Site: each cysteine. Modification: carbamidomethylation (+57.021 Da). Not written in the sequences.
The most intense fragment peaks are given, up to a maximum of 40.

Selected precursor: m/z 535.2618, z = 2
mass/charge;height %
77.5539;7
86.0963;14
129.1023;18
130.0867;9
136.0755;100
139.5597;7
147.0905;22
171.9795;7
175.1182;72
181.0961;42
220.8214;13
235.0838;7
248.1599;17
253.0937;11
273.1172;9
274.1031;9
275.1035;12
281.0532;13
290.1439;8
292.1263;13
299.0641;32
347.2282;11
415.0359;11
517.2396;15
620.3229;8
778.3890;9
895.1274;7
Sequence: YQSATGDVTK
Reliability: 90%
Modified residues: none
Molecular formula: C45H72N12O18
Monoisotopic mass: 1068.5088 Da
Precursor error: +0.3 ppm
Intensity explained: 41%
Backbone bonds with an ion: 4 of 9
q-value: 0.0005
Source protein: Threonine synthase (thrC, A0A0H2US33)
Protein positions: 409-418
Precursor neutral mass: 1068.509 Da
Order not fixed by the main ion series: Y1-Q2, S3-A4, T5-D7, T9-K10
Matched peaks:
- y2 +TK, 248.1599
- y3 +V, 347.2282
- y6 +TGD, 620.3229
- y8 +SA, 778.3890
- b2 +YQ, 292.1263
- y1-18, 129.1023
- y1-17, 130.0867
- b2-17, 275.1035
- int TGD, 274.1031
- immonium Y, 136.0755

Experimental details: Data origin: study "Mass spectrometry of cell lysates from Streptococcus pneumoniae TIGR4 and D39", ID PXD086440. The study covers Streptococcus pneumoniae TIGR4 and Streptococcus pneumoniae D39. Cleaved with trypsin. Run on Q Exactive HF.